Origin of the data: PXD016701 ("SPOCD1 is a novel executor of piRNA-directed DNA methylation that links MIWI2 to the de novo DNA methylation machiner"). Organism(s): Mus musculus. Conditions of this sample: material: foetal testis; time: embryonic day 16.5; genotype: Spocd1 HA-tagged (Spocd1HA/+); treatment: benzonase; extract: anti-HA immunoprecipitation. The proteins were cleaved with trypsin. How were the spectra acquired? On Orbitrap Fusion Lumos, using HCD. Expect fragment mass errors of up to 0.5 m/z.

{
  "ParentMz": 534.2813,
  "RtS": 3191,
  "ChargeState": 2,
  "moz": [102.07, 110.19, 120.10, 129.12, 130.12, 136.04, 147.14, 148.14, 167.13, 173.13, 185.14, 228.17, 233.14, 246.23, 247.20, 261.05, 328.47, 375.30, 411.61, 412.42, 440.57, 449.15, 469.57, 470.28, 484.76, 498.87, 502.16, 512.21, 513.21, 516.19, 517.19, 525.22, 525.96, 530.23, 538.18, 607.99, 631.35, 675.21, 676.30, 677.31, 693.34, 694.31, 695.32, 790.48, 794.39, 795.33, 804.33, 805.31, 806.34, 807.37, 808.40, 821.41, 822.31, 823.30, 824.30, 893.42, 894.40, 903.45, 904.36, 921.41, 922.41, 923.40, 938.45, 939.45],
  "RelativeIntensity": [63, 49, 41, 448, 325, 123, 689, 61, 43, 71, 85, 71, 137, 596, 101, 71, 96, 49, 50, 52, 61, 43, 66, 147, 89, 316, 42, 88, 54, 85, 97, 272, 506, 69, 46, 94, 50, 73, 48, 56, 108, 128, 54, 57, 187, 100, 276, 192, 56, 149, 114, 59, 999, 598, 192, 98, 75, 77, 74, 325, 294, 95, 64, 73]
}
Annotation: 102.07 a1, 129.12 y1-H2O, 136.04 immonium Y, 147.14 y1, 228.17 y2-H2O, 233.14 a2, 246.23 y2, 261.05 b2, 375.30 y3, 512.21 b4-H2O, 525.22 prec-H2O^2+, 530.23 b4, 538.18 y4, 675.21 b5-H2O, 677.31 y5-NH3, 693.34 b5, 694.31 y5, 695.32 y5 M+1, 790.48 y6-NH3, 794.39 a6, 804.33 b6-H2O, 807.37 y6, 822.31 b6, 823.30 b6 M+1, 893.42 a7, 903.45 b7-H2O, 921.41 b7, 938.45 y7
Match: EMIRYEVK, confident, 99%
Molecular formula: C47H78N12O14S
Theoretical neutral mass: 1066.5481 Da
Precursor mass error: -0.1 ppm
Share of listed intensity explained: 60%
Bonds covered: 7 of 7
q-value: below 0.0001
Taxon: Mus musculus
Measured neutral mass: 1066.548 Da
Residues whose order the peaks leave open: none